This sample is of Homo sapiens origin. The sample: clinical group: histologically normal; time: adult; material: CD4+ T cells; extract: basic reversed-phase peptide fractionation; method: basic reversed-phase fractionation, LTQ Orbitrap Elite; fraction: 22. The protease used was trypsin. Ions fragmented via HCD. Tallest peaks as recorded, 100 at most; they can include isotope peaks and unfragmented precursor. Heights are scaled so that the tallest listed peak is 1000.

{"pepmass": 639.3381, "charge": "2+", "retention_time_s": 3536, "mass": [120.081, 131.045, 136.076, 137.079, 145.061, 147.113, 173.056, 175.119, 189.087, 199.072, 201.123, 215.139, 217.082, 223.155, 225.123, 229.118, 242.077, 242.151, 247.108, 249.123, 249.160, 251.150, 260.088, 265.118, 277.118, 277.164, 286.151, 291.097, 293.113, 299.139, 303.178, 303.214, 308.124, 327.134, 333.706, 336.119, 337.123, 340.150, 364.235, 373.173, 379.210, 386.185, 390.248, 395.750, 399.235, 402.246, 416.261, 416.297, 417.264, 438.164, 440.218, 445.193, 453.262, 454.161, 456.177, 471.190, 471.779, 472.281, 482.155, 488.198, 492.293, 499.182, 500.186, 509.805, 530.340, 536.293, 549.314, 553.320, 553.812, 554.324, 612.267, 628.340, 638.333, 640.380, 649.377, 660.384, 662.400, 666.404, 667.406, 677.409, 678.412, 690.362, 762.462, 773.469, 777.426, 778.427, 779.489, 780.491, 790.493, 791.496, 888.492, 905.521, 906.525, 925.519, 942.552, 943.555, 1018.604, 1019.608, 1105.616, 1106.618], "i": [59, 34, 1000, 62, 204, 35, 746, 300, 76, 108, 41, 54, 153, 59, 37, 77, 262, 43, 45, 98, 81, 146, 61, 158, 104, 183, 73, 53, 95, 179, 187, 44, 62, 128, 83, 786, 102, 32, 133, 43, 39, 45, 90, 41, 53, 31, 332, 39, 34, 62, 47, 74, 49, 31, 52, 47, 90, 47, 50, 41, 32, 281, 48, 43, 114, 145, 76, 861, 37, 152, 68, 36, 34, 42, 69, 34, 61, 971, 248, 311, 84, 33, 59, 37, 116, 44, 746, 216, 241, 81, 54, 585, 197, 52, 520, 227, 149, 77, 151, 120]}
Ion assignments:
m/z 136.08: Y immonium
m/z 137.08: Y immonium iso1
m/z 145.06: a_1
m/z 173.06: b_1
m/z 175.12: y_1
m/z 223.16: internal-LH-CO
m/z 242.15: internal-LQ
m/z 251.15: internal-LH
m/z 277.16: y_4²⁺
m/z 286.15: y_2-NH3
m/z 299.14: internal-YY-CO
m/z 303.18: y_2
m/z 308.12: a_2
m/z 327.13: internal-YY
m/z 333.71: y_5²⁺
m/z 336.12: b_2
m/z 337.12: b_2 iso1
m/z 364.24: internal-LLH
m/z 379.21: internal-HLQ
m/z 390.25: y_6²⁺
m/z 399.24: y_3-NH3
m/z 416.26: y_3
m/z 417.26: y_3 iso1
m/z 440.22: internal-YYL
m/z 471.19: a_3
m/z 471.78: y_7²⁺
m/z 472.28: y_7²⁺ iso1
m/z 492.29: internal-LHLQ
m/z 499.18: b_3
m/z 500.19: b_3 iso1
m/z 536.29: y_4-NH3
m/z 553.32: y_4
m/z 554.32: y_4 iso1
m/z 612.27: b_4
m/z 649.38: y_5-NH3
m/z 666.40: y_5
m/z 667.41: y_5 iso1
m/z 762.46: y_6-NH3
m/z 779.49: y_6
m/z 780.49: y_6 iso1
m/z 925.52: y_7-NH3
m/z 942.55: y_7
m/z 943.56: y_7 iso1
m/z 1105.62: y_8
m/z 1106.62: y_8 iso1
Possible peptides:
  (carb)-EYYLLHLQR (prob. 99%)
Elemental formula: C59H88N16O16
Matched intensity: 68%
Cleavages seen: 8 of 8
Precursor neutral mass: 1276.662 Da
Residues the ladder does not order: none